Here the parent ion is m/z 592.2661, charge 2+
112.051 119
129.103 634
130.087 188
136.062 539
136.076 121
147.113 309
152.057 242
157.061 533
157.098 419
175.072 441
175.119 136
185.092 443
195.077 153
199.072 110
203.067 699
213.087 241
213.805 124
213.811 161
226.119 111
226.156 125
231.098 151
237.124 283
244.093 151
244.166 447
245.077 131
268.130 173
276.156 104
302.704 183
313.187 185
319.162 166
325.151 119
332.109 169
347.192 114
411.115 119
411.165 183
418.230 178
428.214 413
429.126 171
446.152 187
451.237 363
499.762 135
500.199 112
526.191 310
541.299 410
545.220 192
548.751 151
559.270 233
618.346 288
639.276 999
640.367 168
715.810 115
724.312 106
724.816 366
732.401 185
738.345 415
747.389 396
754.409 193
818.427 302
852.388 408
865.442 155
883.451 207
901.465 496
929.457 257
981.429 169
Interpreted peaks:
y1: 147.113
y2: 276.156
y3: 347.192
y4: 418.230
y6: 618.346
y7: 747.389
y8: 818.427
y10^2: 548.751
b2: 185.092
y1-H2O: 129.103
y1-NH3: 130.087
y9-H3PO4: 901.465
y9-H2O: 981.429
y9-H3PO4^2: 451.237
y10-H3PO4^2: 499.762
b3-H3PO4: 268.130
a2: 157.098
Leading candidate: SPT[Phospho]AESLAAEK
Certainty: 0.99
Close rivals: nothing close
Modified residues: phosphorylation on T3; Elemental formula: C46H79N12O22P; Calculated monoisotopic mass: 1182.5169 Da; Cleavages seen: 9 of 10; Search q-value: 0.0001; Protein match: IQ motif and SEC7 domain-containing protein 3 (IQSEC3, Q9UPP2); Protein positions: 358-368; Species: Homo sapiens; Observed mass: 1182.518 Da; Residues the ladder does not order: S6-L7

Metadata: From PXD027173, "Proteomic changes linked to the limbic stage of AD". The sample was sourced from Homo sapiens. The proteins were cleaved with trypsin. How were the spectra acquired? On Q Exactive HF, using HCD.